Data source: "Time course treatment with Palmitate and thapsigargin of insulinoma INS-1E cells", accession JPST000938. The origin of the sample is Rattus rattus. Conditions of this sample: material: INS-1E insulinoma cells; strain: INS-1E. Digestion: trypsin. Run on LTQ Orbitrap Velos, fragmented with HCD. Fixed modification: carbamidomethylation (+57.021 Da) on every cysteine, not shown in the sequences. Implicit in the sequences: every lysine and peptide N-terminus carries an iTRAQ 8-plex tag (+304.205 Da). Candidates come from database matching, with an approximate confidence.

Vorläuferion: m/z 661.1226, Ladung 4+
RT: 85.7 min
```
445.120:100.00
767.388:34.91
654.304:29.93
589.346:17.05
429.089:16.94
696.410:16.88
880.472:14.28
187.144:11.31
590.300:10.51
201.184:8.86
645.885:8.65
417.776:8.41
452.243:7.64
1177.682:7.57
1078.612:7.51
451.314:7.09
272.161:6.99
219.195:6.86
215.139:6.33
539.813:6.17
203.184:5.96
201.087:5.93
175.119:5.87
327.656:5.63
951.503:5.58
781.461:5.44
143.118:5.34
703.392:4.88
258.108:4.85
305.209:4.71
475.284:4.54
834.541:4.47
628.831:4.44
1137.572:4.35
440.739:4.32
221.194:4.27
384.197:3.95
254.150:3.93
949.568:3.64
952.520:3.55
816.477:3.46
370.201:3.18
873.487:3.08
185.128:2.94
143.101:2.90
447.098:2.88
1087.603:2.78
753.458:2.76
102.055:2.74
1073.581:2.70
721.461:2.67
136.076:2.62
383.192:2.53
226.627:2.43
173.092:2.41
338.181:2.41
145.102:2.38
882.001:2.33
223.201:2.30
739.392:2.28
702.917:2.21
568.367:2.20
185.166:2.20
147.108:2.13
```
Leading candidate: M[Oxidation]SDILAEGITIVEDINKR
ID confidence: 99%
PTMs: oxidation on M1
Molecular formula: C100[13C]14H197N29[15N]2O37S
Explained intensity: 50%
Backbone bonds with an ion: 15 of 17
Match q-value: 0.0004
Source protein: Syntaxin-binding protein 2 (Stxbp2, Q62753)
Peak labels:
m/z 175.119: y1
m/z 721.461: y3
m/z 834.541: y4
m/z 417.776: y4++
m/z 949.568: y5
m/z 475.284: y5++
m/z 1078.612: y6
m/z 539.813: y6++
m/z 1177.682: y7
m/z 589.346: y7++
m/z 645.885: y8++
m/z 696.410: y9++
m/z 781.461: y11++
m/z 452.243: b1
m/z 654.304: b3
m/z 767.388: b4
m/z 880.472: b5
m/z 951.503: b6
m/z 1137.572: b8
m/z 590.300: b3-CH4SO
m/z 703.392: b4-CH4SO
m/z 816.477: b5-CH4SO
m/z 1073.581: b8-CH4SO
m/z 739.392: a4
m/z 254.150: int(GIT-H2O)
m/z 258.108: int(AEG)
m/z 272.161: int(GIT)
m/z 102.055: immonium E
m/z 305.209: cleaved tag
m/z 952.520: b6 isotope